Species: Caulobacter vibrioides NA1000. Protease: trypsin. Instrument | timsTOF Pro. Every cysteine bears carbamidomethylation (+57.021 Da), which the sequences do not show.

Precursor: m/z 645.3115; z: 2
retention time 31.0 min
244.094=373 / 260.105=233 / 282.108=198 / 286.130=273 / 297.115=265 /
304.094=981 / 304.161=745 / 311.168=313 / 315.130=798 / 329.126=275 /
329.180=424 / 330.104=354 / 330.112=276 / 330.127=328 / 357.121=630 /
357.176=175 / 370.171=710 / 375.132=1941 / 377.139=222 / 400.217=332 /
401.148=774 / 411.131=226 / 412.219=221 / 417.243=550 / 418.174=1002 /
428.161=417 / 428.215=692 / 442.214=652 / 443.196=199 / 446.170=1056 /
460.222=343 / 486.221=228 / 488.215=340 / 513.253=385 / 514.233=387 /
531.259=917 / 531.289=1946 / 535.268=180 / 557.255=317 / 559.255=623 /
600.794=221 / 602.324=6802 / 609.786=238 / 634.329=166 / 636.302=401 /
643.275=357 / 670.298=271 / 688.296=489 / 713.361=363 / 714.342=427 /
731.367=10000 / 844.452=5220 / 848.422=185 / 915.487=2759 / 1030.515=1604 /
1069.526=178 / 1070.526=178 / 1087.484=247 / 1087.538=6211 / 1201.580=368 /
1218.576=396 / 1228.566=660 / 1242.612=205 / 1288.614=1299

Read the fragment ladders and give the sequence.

Precursor m/z 645.3115, charge 2+, neutral mass 1288.608 Da.

Reading from the C-terminal end, the y series starts at water plus a proton (19.018):
y2 304.161: +285.143 = a gap consistent with E + R, or V + W
y3 417.243: +113.082 = L/I
y4 531.289: +114.046 = N
y5 602.324: +71.035 = A
y6 731.367: +129.043 = E
y7 844.452: +113.085 = L/I
y8 915.487: +71.035 = A
y9 1030.515: +115.028 = D
y10 1087.538: +57.023 = G
y11 1218.576: +131.038 = M
From the last y ion to the whole peptide (MH+): 71.04 = A

Reading the b ions from the N-terminus, with a proton (1.007) as the start:
b? 260.105: +259.098 = a gap consistent with C(+57.02) + V, or M + Q
b? 375.132: +115.027 = D
b? 446.170: +71.038 = A
b? 559.255: +113.085 = L/I
b? 688.296: +129.041 = E

Putting the steps together: AMGDALEANL[gap 285.143]. This is not a full sequence. L = Leu or Ile.

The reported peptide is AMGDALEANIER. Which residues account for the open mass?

The gap of 285.143 is ER, calculated 285.144.
The peptide's calculated mass is 1288.608 Da.

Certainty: 99%
Interpreted peaks: 244.094 GDA internal, 260.105 b3, 304.094 MGD internal, 304.161 y2, 315.130 EAN internal, 357.121 b4-H2O, 357.176 NIE internal, 375.132 b4, 400.217 y3-NH3, 417.243 y3, 418.174 a5, 428.161 b5-H2O, 428.215 LEAN internal, 446.170 b5, 531.259 a6, 531.289 y4, 535.268 y10-H2O(2+), 559.255 b6, 602.324 y5, 609.786 y11(2+), 636.302 precursor-H2O(2+), 688.296 b7, 713.361 y6-H2O, 714.342 y6-NH3, 731.367 y6, 844.452 y7, 915.487 y8, 1030.515 y9, 1069.526 y10-H2O, 1070.526 y10-H2O 13C, 1087.538 y10, 1218.576 y11